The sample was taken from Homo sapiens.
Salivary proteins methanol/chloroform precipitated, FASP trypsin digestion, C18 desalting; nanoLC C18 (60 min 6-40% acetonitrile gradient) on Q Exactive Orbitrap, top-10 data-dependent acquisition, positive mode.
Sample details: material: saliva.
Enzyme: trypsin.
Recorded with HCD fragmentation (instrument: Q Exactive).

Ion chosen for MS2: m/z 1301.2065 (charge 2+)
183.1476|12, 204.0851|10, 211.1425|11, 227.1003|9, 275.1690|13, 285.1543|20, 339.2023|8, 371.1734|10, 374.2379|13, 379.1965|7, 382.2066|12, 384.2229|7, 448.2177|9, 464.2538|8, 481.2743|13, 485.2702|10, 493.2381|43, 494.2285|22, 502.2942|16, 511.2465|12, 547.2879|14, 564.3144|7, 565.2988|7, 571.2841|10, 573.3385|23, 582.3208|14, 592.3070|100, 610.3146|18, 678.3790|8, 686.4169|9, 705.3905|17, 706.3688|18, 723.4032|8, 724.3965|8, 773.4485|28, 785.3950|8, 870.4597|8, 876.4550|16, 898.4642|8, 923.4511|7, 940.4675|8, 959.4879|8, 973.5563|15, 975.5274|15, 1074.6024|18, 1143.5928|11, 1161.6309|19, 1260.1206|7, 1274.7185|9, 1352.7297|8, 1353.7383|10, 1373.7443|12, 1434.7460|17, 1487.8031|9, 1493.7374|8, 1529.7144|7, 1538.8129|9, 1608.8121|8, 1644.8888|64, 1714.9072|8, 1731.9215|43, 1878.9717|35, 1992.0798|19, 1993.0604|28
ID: EPLGNVLFSPIC[+57.0215]LSTSLSLAQVGAK
Confidence: 0.99
Alternative assignments: none
Modified residues: carbamidomethylation on C12; Chemical formula: C116H193N29O36S; Calculated monoisotopic mass: 2600.3884 Da; Mass error: +3.9 ppm; Bond coverage: 17 of 24; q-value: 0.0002; From protein: Serpin B5 (SERPINB5, P36952); Order not fixed by the main ion series: E1-P2, L3-N5, P10-I11, S16-L17, G23-K25
Matched peaks: 592.3070: b6-H2O; 1644.8888: y16; 493.2381: b5-H2O; 1731.9215: y17; 1878.9717: y18; 773.4485: y8; 573.3385: y6; 494.2285: b5-NH3; 285.1543: internal LGN; 1992.0798: y19; 1161.6309: y12; 1074.6024: y11; 610.3146: b6; 706.3688: b7-NH3; 1434.7460: y14; 705.3905: b7-H2O; 502.2942: y5; 973.5563: y10; 582.3208: a6; 481.2743: internal PLGNV; 374.2379: y4; 275.1690: y3; 511.2465: b5; 183.1476: internal PL-CO; 382.2066: internal PLGN; 211.1425: internal PL; 485.2702: y5-NH3; 371.1734: internal PIC[+57.0215]; 571.2841: internal PIC[+57.0215]LS; 1274.7185: y13; 686.4169: y7; 227.1003: b2; 870.4597: b8; 1714.9072: y17-NH3; 723.4032: b7; 940.4675: b9-NH3; 384.2229: internal LGNV; 379.1965: b4-H2O